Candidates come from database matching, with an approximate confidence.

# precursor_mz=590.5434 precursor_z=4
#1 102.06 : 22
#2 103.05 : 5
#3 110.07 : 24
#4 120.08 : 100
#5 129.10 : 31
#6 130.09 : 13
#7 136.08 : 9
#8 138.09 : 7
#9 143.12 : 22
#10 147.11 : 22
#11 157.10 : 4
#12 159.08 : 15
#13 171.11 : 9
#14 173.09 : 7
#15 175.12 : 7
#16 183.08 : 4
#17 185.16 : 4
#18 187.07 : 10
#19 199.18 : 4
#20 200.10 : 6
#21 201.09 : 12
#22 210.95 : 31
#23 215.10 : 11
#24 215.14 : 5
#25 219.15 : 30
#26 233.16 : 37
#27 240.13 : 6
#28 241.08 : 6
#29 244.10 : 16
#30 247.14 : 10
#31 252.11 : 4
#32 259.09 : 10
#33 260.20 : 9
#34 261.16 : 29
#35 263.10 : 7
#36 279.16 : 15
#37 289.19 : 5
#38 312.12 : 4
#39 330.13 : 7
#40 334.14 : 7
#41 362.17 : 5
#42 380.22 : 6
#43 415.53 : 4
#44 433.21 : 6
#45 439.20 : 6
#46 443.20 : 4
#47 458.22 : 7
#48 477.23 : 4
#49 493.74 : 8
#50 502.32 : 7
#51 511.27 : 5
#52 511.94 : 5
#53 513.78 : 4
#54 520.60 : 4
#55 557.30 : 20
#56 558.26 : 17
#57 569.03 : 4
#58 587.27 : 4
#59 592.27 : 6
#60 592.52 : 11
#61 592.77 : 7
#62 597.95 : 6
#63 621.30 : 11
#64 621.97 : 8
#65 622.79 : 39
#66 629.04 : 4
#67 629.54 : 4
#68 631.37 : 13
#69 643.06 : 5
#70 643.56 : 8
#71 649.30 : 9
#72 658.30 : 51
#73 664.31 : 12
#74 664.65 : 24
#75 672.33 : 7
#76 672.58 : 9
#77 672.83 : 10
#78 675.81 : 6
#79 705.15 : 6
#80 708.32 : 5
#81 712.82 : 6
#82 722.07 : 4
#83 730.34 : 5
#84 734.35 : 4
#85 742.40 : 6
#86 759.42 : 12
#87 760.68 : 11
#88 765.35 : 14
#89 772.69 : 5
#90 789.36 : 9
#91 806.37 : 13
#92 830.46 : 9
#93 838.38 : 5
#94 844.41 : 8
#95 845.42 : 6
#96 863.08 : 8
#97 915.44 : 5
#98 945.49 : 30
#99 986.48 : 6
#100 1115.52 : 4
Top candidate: KKEAEEEAAEEAVDAQEELLK
Certainty: 99%
From protein: Large-conductance mechanosensitive channel (mscL, P94585)
Location: 96-116
Neutral mass: 2358.144 Da
Order not shown by the fragments: E3-E7, E18-L19
Fragment matches:
147.11	y1
260.20	y2
502.32	y4
631.37	y5
759.42	y6
380.22	y6^2
830.46	y7
945.49	y8
129.10	b2^2
844.41	b7
915.44	b8
458.22	b8^2
986.48	b9
493.74	b9^2
1115.52	b10
558.26	b10^2
622.79	b11^2
415.53	b11^3
658.30	b12^2
439.20	b12^3
765.35	b14^2
130.09	y1-17
742.40	y6-17
513.78	y9-18^2
649.30	b12-18^2
312.12	EAE-18 internal
330.13	EAE internal
102.06	imm. E

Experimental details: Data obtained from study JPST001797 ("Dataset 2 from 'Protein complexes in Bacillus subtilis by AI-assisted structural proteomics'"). Sampled organism(s): Bacillus subtilis subsp. subtilis str. 168. Enzyme: trypsin. The spectra were recorded on Q Exactive HF.